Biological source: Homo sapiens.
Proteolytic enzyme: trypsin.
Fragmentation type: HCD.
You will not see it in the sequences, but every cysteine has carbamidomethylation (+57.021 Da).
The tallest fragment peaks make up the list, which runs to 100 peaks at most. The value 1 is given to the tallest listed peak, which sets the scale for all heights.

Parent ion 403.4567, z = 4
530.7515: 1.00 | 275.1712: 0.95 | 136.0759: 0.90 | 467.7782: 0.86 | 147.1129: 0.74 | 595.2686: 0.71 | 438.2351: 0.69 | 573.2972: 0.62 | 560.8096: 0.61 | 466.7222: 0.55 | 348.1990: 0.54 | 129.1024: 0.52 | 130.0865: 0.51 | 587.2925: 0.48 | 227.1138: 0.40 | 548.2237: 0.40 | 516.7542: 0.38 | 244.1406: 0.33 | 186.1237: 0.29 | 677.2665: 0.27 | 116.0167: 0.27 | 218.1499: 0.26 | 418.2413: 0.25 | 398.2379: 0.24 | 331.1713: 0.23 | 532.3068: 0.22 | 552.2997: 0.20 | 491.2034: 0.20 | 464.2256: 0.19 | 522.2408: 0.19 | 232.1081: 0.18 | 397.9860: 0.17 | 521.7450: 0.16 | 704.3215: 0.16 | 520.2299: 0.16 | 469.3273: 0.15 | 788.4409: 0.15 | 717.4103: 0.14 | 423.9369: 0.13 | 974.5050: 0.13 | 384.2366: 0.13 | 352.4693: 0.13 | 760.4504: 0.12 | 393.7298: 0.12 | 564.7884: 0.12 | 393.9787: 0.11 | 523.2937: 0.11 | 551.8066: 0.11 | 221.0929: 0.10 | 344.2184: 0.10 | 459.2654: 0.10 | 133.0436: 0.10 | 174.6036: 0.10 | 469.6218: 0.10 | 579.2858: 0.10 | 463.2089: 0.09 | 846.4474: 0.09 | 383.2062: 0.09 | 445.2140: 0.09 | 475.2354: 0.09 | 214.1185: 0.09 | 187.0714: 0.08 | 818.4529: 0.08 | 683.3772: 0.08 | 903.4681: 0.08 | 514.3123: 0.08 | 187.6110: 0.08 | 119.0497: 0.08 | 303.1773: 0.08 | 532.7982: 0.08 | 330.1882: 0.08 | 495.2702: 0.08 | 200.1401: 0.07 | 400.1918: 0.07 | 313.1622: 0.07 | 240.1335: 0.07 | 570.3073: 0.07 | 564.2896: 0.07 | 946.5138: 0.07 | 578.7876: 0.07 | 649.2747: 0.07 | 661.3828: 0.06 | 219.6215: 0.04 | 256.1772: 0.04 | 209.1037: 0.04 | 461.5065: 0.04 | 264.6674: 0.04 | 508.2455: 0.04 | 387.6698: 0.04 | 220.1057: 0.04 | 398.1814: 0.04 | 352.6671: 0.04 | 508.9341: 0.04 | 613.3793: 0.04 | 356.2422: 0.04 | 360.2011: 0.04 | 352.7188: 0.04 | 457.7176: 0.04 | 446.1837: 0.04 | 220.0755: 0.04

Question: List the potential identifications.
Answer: {"SRSCGEVRQIYGAK": "near certain"}

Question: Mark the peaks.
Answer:
y1-H2O	129.1024
y1-NH3	130.0865
imm C(cam)	133.0436
imm Y	136.0759
y1	147.1129
int GE	187.0714
y2-H2O	200.1401
y2	218.1499
y4^2	219.6215
int YG	221.0929
b2-NH3	227.1138
b2	244.1406
int VR	256.1772
y3	275.1712
a3	303.1773
b3-H2O	313.1622
b3	331.1713
int VRQ	384.2366
y7^2	418.2413
y4	438.2351
b8-H2O^2	457.7176
y8-NH3^2	459.2654
a4	463.2089
b8^2	466.7222
y8^2	467.7782
b4	491.2034
a5	520.2299
b9-H2O^2	521.7450
b9-NH3^2	522.2408
y9-H2O^2	523.2937
b9^2	530.7515
b5	548.2237
y10-H2O^2	551.8066
y10-NH3^2	552.2997
y10^2	560.8096
b10^2	587.2925
a6	649.2747
b6	677.2665
y7-NH3	818.4529

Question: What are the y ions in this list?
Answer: y1, y2, y3, y4, y7, y8 and y10.

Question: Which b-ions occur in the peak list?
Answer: b2, b3, b4, b5, b6, b8, b9 and b10.

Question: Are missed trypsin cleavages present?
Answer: 2 skipped, after R2 and R8.